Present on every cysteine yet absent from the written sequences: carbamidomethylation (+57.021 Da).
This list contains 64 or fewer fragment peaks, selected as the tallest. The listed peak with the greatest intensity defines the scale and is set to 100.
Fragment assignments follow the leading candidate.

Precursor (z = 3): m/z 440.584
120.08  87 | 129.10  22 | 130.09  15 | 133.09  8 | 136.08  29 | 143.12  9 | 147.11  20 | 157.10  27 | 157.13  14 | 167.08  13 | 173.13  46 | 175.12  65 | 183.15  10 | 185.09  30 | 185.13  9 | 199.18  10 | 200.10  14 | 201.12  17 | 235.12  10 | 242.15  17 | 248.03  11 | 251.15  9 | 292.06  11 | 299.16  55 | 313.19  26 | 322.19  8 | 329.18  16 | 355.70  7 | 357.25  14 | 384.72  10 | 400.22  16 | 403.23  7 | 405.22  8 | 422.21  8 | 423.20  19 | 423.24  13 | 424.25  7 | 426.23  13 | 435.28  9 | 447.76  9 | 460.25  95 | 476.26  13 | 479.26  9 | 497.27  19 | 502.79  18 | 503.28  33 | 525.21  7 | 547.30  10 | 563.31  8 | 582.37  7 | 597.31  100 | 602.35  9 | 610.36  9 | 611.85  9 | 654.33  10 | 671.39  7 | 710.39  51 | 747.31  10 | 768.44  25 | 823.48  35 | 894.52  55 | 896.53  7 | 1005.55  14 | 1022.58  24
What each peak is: 157.10 (a2); 157.13 (int. AL-28); 167.08 (b2-18); 173.13 (int. SI-28); 175.12 (y1); 185.09 (b2); 185.13 (int. AL); 200.10 (int. QA); 201.12 (int. SI); 242.15 (int. IQ); 251.15 (int. IH); 299.16 (y5^2); 313.19 (int. IQA); 329.18 (int. SIQ); 355.70 (y6^2); 400.22 (int. SIQA); 403.23 (y3); 426.23 (b4); 447.76 (y8^2); 460.25 (y4); 479.26 (b5-18); 497.27 (b5); 503.28 (y9-17^2); 597.31 (y5); 610.36 (b6); 611.85 (y11^2); 710.39 (y6); 823.48 (y7); 894.52 (y8); 1005.55 (y9-17); 1022.58 (y9)
ID: PSIQALIHGLN[Deamidated]R [99%]
PTMs: deamidation on N11
Chemical formula: C58H98N18O17
Calculated mass: 1318.7357 Da
Explained intensity: 65%
Bond coverage: 10 of 11
From protein: 26S proteasome non-ATPase regulatory subunit 14 (PSMD14, O00487)
Position in protein: 187-198
Taxon: Homo sapiens
Residues the ladder does not order: L10-N11

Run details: The material is from Homo sapiens. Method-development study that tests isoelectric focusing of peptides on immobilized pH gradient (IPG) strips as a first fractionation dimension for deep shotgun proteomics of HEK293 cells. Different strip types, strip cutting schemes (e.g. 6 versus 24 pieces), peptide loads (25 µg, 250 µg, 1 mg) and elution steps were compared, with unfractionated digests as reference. Proteolysis was carried out with trypsin. Fragmentation was carried out by HCD.